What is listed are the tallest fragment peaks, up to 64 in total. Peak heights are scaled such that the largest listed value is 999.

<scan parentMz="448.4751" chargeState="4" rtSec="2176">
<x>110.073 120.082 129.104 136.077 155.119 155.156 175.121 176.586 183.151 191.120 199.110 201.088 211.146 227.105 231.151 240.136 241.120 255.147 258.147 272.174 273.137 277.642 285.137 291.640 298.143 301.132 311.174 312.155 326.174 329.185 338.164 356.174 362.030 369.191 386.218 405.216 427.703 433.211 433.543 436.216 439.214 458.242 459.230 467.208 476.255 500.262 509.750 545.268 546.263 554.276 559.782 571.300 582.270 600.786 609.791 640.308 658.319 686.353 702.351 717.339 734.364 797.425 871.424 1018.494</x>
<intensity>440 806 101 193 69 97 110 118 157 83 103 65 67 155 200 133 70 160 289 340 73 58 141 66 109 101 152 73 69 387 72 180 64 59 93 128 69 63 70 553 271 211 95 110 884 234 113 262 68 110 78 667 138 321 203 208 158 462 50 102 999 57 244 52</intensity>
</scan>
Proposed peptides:
1. KEAFPEAFHYANNPR	99%
Mods: none
Share of listed intensity explained: 81%
Backbone bonds with an ion: 13 of 14
Protein's organism: Homo sapiens
Order not shown by the fragments: K1-E2
Ion assignments: 110.073 [imm(H)] | 120.082 [imm(F)] | 136.077 [imm(Y)] | 175.121 [y1] | 199.110 [internal-PE-CO] | 201.088 [internal-EA] | 227.105 [internal-PE] | 240.136 [b2-H2O] | 241.120 [b2-NH3] | 255.147 [y2-NH3] | 258.147 [b2] | 272.174 [y2] | 273.137 [internal-HY-CO] | 277.642 [y5-NH3^2+] | 285.137 [internal-FH] | 298.143 [internal-PEA] | 301.132 [internal-HY] | 311.174 [b3-H2O] | 312.155 [b3-NH3] | 329.185 [b3] | 356.174 [internal-AFH] | 369.191 [y3-NH3] | 386.218 [y3] | 427.703 [y7-NH3^2+] | 436.216 [y7^2+] | 439.214 [y11^3+] | 458.242 [b4-H2O] | 459.230 [b4-NH3] | 476.255 [b4] | 500.262 [y4] | 509.750 [y8^2+] | 545.268 [y9^2+] | 554.276 [y5-NH3] | 571.300 [y5] | 582.270 [internal-PEAFH] | 600.786 [y10-H2O^2+] | 609.791 [y10^2+] | 658.319 [y11^2+] | 702.351 [b6] | 717.339 [y6-NH3] | 734.364 [y6] | 871.424 [y7] | 1018.494 [y8]

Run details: The sample originates from Homo sapiens. The protease used was trypsin. Fragmentation by HCD.